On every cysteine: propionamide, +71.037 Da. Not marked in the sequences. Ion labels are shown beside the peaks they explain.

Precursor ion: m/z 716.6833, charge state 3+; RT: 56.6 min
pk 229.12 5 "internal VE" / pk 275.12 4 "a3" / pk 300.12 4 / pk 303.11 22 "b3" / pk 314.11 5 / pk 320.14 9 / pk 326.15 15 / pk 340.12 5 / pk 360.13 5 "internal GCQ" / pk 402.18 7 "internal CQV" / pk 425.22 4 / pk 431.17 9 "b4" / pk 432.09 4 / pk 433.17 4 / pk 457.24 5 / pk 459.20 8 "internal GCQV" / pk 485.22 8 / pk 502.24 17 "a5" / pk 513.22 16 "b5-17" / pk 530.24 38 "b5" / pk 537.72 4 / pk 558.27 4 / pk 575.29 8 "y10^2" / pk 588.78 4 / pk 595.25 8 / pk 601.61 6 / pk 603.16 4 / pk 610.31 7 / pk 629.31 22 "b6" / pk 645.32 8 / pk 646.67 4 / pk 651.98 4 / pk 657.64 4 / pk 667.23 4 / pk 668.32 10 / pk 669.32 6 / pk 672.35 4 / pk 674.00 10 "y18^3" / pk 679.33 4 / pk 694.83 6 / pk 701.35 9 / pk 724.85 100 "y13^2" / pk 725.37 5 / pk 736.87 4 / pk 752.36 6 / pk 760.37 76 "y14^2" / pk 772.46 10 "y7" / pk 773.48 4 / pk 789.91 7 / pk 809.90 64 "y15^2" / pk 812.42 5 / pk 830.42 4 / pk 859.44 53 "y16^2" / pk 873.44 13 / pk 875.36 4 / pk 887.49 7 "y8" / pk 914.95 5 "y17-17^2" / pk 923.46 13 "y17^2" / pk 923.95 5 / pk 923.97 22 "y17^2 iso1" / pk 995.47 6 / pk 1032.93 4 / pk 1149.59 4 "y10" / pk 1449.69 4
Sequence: AGCQVVAPSDMMDGRVEAIK 90%
Modifications: only the fixed ones | Theoretical neutral mass: 2147.0173 Da | Precursor mass error: +5.0 ppm | Share of listed intensity explained: 69% | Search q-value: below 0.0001 | Neutral mass: 2147.028 Da

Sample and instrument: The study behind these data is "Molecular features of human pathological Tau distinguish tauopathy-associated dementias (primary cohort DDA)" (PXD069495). The analysed material came from Homo sapiens. Sample details: material: cerebral cortex; clinical group: Alzheimer disease; extract: sarkosyl-insoluble fraction. Proteins were subjected to digestion with trypsin. The peptides were measured on timsTOF Pro.